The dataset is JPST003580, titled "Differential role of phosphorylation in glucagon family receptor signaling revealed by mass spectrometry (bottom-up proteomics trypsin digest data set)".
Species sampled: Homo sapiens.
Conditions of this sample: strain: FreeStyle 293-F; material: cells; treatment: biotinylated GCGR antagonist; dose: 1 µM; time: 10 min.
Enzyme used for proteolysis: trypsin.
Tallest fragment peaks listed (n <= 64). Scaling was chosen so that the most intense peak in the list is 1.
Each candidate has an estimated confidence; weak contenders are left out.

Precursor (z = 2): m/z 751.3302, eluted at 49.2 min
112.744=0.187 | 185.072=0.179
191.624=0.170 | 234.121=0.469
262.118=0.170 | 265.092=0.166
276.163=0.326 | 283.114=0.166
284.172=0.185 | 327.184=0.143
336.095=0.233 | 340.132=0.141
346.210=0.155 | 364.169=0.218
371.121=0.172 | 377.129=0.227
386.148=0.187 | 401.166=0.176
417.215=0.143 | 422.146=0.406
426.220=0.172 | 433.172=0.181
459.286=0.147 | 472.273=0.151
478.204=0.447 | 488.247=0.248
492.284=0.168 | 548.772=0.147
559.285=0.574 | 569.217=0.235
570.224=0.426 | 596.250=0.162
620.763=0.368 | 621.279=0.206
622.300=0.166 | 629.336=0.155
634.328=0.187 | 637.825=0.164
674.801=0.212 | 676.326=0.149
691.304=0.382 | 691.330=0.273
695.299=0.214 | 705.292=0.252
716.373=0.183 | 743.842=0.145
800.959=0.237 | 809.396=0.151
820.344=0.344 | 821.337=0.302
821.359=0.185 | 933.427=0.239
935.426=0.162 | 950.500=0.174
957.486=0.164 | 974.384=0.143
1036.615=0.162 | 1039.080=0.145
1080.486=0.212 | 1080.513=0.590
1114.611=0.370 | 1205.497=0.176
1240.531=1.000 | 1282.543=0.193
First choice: [Carbamidomethyl]-GFC[Carbamidomethyl]FLEYEDHK
P(correct): 65%
Close rivals: none
Observed mass: 1500.646 Da
Explained peaks: 284.172 = y2, 691.304 = y5, 820.344 = y6, 933.427 = y7, 1080.513 = y8, 1240.531 = y9, 620.763 = y9++, 262.118 = b2, 422.146 = b3, 569.217 = b4, 234.121 = a2